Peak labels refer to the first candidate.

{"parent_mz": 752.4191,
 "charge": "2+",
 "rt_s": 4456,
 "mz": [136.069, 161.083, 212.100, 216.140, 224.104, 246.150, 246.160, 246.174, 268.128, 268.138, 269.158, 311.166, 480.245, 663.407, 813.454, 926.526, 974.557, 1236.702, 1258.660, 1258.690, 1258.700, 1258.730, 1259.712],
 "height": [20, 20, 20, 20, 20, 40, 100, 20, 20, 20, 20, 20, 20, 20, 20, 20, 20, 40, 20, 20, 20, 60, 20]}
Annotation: [(246.160, "y2 +AR"), (813.454, "y7"), (926.526, "y8 +I"), (1236.702, "y11 +PNV"), (268.138, "b2 +(-17.03)-QR"), (1258.690, "b11")]
Best hit: (-17.03)-QRPNVIPIIEDAR
Estimated confidence: 90%
Runners-up: nothing close
Modified residues: cyclisation to pyroglutamate on the N-terminus
Chemical formula: C66H110N20O20
Calculated mass: 1502.8205 Da
Mass error: +2.1 ppm
Intensity explained: 35%
Bond coverage: 4 of 12
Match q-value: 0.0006
Organism: Chlamydomonas reinhardtii

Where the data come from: The biological source of the sample is Chlamydomonas reinhardtii. The digest was prepared with trypsin. For these measurements the instrument was TripleTOF 5600.